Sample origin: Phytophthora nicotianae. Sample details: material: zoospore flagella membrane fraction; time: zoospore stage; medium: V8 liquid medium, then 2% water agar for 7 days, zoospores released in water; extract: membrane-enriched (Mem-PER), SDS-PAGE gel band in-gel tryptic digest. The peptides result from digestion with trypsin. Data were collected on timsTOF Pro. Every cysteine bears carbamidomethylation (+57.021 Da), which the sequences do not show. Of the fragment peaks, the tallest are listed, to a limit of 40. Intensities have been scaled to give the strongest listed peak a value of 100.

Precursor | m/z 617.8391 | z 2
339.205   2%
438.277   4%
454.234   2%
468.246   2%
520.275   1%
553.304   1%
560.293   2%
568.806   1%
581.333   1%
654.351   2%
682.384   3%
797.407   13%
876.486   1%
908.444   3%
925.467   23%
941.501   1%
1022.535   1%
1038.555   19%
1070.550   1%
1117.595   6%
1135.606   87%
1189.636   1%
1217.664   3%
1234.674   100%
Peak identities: 468.246 [y4]; 581.333 [y5 +I]; 682.384 [y6 +T]; 797.407 [y7 +D]; 925.467 [y8 +Q]; 1038.555 [y9 +L]; 1135.606 [y10 +P]; 438.277 [b4]; 553.304 [b5 +D]; 654.351 [b6 +T]; 941.501 [b9 +ISS]; 908.444 [y8-NH3]; 454.234 [y8-H2O^2]; 1117.595 [y10-H2O]; 1070.550 [b10-H2O]; 1234.674 [p]; 339.205 [PLQ internal]
Putative peptide: VPLQDTISSFK
How sure: almost certain, 99%
Modified residues: none | Formula: C56H91N13O18 | Theoretical neutral mass: 1233.6605 Da | Precursor mass error: +2.5 ppm | Backbone bonds with an ion: 8 of 10 | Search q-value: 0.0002 | Measured neutral mass: 1233.664 Da | Peptide ends: one end was not made by the enzyme | Stretches of unproven order: F10-K11